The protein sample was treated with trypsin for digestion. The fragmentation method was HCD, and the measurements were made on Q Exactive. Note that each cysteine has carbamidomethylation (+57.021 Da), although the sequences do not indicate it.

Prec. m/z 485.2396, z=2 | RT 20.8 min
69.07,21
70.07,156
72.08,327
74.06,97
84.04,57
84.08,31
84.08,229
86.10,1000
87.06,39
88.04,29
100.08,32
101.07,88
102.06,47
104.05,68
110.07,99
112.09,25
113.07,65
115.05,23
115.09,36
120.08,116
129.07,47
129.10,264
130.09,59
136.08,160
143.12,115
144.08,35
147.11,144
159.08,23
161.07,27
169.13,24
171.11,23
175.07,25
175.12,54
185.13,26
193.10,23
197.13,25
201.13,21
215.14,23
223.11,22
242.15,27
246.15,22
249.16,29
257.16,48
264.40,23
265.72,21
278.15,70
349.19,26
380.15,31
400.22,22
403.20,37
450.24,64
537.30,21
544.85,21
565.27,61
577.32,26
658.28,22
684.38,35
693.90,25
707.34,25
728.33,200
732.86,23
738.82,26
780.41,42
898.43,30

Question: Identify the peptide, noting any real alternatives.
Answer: AGIYDTAMK
Reliability: firm

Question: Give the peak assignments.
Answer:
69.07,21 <none>
70.07,156 <none>
72.08,327 <none>
74.06,97 <imm T>
84.04,57 <none>
84.08,31 <none>
84.08,229 <imm K-NH3>
86.10,1000 <imm L/I>
87.06,39 <none>
88.04,29 <imm D>
100.08,32 <none>
101.07,88 <a2>
102.06,47 <none>
104.05,68 <imm M>
110.07,99 <none>
112.09,25 <none>
113.07,65 <none>
115.05,23 <none>
115.09,36 <none>
120.08,116 <none>
129.07,47 <b2>
129.10,264 <y1-H2O>
130.09,59 <y1-NH3>
136.08,160 <imm Y>
143.12,115 <internal GI-CO>
144.08,35 <none>
147.11,144 <y1>
159.08,23 <none>
161.07,27 <none>
169.13,24 <none>
171.11,23 <internal GI>
175.07,25 <none>
175.12,54 <none>
185.13,26 <none>
193.10,23 <none>
197.13,25 <none>
201.13,21 <none>
215.14,23 <none>
223.11,22 <none>
242.15,27 <b3>
246.15,22 <none>
249.16,29 <none>
257.16,48 <none>
264.40,23 <none>
265.72,21 <none>
278.15,70 <y2>
349.19,26 <y3>
380.15,31 <none>
400.22,22 <none>
403.20,37 <none>
450.24,64 <y4>
537.30,21 <none>
544.85,21 <none>
565.27,61 <y5>
577.32,26 <none>
658.28,22 <none>
684.38,35 <none>
693.90,25 <none>
707.34,25 <none>
728.33,200 <y6>
732.86,23 <none>
738.82,26 <none>
780.41,42 <none>
898.43,30 <y8>